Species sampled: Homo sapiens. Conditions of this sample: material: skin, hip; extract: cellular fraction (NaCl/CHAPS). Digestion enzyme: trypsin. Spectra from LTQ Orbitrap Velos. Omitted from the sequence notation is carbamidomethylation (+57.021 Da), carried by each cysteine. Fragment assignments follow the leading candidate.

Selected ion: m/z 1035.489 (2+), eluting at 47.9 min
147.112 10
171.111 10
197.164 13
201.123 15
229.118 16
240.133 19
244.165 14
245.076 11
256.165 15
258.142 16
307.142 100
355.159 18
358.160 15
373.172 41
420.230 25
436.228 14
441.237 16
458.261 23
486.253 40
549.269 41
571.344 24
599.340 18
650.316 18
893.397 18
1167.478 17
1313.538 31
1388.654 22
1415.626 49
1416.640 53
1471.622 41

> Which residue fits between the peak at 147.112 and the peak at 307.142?
Here the gap is 160.030, a match for cysteine (C) with carbamidomethylation with its residue mass of 160.031.

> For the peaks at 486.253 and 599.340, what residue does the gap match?
For a gap of 113.087, the match is leucine or isoleucine (L/I), with residue mass 113.084.

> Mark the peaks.
ion	m/z
y(1)	147.112
y(2)	307.142
y(3)	420.230
y(4)	549.269
y(5)	650.316
y(7)	893.397
y(11)	1313.538
y(13)	1471.622
b(2)	258.142
b(3)	373.172
b(4)	486.253
b(5)	599.340
b(2)-H2O	240.133
b(3)-H2O	355.159
a(4)	458.261
a(5)	571.344
int IS	201.123
int DL	229.118
int ED	245.076
int EDL	358.160

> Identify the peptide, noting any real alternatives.
KEDLISAFGTDDQTEICK - 0.98

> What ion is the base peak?
Peak at m/z 307.142, assigned y(2): the last 2 residues (CK), charge 1+.

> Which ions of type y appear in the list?
y1, y2, y3, y4, y5, y7, y11 and y13.

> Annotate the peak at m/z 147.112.
m/z 147.112 is identified as y(1), representing the last residue (K), charge 1+.

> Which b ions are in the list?
b2, b3, b4 and b5.